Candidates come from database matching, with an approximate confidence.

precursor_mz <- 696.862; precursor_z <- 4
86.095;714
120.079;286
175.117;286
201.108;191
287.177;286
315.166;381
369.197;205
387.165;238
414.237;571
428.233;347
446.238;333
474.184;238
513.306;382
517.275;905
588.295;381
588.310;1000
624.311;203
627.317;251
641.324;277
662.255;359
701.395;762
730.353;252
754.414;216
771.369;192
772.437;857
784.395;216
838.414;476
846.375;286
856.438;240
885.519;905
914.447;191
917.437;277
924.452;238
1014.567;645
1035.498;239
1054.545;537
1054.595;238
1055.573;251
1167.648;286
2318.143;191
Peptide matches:
1. SGGLVVNDIAQLAGMSEQEIALAAEAAR (prob. 90%)
Modifications: none; Share of listed intensity explained: 63%; Cleavages seen: 13 of 27; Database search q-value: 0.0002; Species: Escherichia coli; Measured neutral mass: 2783.419 Da; Stretches of unproven order: S1-L4, N7-Q11, A13-Q18, E25-A27
Explained peaks: [(588.310, "y6+"), (517.275, "y5+"), (885.519, "y9+"), (772.437, "y8+"), (701.395, "y7+"), (86.095, "Imm-L/I"), (1014.567, "y10+"), (414.237, "b5+"), (1054.545, "b11+"), (513.306, "b6+"), (315.166, "b4+"), (428.233, "y4-H2O+"), (446.238, "y4+"), (175.117, "y1+"), (1167.648, "b12+"), (627.317, "y12-H2O++"), (474.184, "int SEQE"), (754.414, "y8-H2O+")]

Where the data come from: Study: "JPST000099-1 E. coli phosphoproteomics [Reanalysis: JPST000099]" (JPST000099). Species: Escherichia coli. The protease here was trypsin. Instrument | TripleTOF 5600.